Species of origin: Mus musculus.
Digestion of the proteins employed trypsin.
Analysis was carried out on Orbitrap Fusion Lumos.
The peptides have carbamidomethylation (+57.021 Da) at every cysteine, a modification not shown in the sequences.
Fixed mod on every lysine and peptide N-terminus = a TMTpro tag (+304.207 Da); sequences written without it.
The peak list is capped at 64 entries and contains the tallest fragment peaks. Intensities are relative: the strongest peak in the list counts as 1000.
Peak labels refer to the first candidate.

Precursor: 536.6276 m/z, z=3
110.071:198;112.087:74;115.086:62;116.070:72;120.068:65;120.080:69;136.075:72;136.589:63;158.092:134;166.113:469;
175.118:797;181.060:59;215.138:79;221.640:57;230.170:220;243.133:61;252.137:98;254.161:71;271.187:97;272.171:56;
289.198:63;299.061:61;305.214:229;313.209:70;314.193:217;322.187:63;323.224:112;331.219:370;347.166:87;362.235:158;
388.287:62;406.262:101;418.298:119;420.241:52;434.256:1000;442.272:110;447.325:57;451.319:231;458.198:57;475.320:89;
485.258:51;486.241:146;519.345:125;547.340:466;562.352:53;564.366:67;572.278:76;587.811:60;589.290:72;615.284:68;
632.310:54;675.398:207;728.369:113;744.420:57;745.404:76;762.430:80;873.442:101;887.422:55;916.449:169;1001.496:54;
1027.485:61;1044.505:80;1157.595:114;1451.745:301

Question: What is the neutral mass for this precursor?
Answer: 1606.861 Da, from (m/z − 1.00728) × 3.

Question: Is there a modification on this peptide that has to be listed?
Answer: Negative.

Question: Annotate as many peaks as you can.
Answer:
- y1 +R, 175.118
- y2 +R, 331.219
- y2²⁺, 166.113
- y4²⁺ +GD, 252.137
- y5 +E, 632.310
- y10²⁺, 587.811
- b1 +E, 434.256
- b2 +I, 547.340
- b3 +Q, 675.398
- b4 +S, 762.430
- y1-NH3, 158.092
- y2-H2O, 313.209
- y2-NH3, 314.193
- y4-H2O, 485.258
- y4-NH3, 486.241
- y4-H2O²⁺, 243.133
- y5-NH3, 615.284
- y6-NH3, 728.369
- y8-NH3, 916.449
- y9-NH3, 1044.505
- y10-NH3, 1157.595
- b4-H2O, 744.420
- a1, 406.262
- a2, 519.345
- int TL, 215.138
- int EGDR, 458.198
- imm R-NH3, 112.087
- intact tag, 305.214

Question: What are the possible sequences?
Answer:
  EIQSTLEGDRR (0.99)